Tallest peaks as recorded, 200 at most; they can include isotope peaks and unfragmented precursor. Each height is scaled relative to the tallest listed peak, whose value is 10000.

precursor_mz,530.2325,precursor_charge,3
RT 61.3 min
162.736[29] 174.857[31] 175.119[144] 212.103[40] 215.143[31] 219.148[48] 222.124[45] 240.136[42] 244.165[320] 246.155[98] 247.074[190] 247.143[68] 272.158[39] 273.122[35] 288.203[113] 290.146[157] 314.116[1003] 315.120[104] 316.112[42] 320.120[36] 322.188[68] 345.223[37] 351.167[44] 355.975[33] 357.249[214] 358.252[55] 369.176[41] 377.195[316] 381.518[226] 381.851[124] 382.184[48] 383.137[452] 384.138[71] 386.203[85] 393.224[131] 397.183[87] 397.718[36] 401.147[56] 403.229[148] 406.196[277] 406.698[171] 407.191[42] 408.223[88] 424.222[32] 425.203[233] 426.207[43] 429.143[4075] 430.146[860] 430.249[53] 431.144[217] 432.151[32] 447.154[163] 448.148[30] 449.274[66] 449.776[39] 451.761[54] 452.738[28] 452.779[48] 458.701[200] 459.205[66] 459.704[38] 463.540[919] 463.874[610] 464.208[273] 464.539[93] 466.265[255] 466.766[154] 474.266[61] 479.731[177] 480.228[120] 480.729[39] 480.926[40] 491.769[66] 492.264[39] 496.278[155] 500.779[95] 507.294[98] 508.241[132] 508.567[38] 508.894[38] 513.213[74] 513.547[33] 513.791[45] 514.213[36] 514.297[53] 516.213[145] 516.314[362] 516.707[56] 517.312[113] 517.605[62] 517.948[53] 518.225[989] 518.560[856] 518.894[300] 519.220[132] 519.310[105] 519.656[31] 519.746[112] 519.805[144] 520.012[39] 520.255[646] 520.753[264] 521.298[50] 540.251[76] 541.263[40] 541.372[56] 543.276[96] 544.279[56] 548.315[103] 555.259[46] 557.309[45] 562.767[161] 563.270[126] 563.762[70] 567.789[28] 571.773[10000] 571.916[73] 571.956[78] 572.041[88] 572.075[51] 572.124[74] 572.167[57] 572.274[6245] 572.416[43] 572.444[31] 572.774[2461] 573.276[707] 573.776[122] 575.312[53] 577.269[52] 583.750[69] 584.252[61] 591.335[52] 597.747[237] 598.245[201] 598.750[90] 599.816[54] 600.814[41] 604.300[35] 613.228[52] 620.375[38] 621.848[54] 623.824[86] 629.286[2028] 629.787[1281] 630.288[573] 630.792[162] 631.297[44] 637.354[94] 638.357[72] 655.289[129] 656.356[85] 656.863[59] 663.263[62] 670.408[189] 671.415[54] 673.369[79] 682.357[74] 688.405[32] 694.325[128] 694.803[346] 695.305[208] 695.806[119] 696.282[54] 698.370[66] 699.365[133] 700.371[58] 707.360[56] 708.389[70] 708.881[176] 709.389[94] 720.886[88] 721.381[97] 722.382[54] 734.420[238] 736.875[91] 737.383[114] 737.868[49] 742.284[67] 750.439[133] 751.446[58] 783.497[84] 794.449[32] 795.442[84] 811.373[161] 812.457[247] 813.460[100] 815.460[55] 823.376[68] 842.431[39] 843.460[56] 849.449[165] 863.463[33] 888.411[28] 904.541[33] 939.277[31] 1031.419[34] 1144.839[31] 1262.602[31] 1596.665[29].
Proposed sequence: EAMDPSFRDYMAR (confidence 99%)
Mods: none | Calculated monoisotopic mass: 1587.6810 Da | Precursor error: -3.3 ppm | Cleavages seen: 9 of 12 | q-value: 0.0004 | Order not shown by the fragments: E1-A2, P5-S6, D9-Y10
Matched peaks: 175.119 [y1], 246.155 [y2], 377.195 [y3], 655.289 [y5], 406.196 [y6++], 479.731 [y7++], 571.773 [y9++], 629.286 [y10++], 694.803 [y11++], 463.540 [y11+++], 447.154 [b4], 562.767 [y9-H2O++], 314.116 [b3-H2O], 429.143 [b4-H2O], 613.228 [b6-H2O], 458.701 [b8-H2O++], 1031.419 [b9-H2O], 516.213 [b9-H2O++], 516.707 [b9-NH3++], 597.747 [b10-H2O++], 663.263 [b11-H2O++], 247.074 [internal MD], 315.120 [b3-H2O iso1], 406.698 [y6++ iso1], 430.146 [b4-H2O iso1], 459.205 [b8-H2O++ iso1], 459.704 [b8-H2O++ iso2], 463.874 [y11+++ iso1], 464.208 [y11+++ iso2], 464.539 [y11+++ iso3], 480.228 [y7++ iso1], 480.729 [y7++ iso2], 563.270 [y9-H2O++ iso1], 598.245 [b10-H2O++ iso1], 598.750 [b10-H2O++ iso2], 629.787 [y10++ iso1], 630.288 [y10++ iso2], 630.792 [y10++ iso3], 695.305 [y11++ iso1], 695.806 [y11++ iso2]

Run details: Digestion: trypsin. For these measurements the instrument was LTQ Orbitrap Velos and fragmentation was done by CID.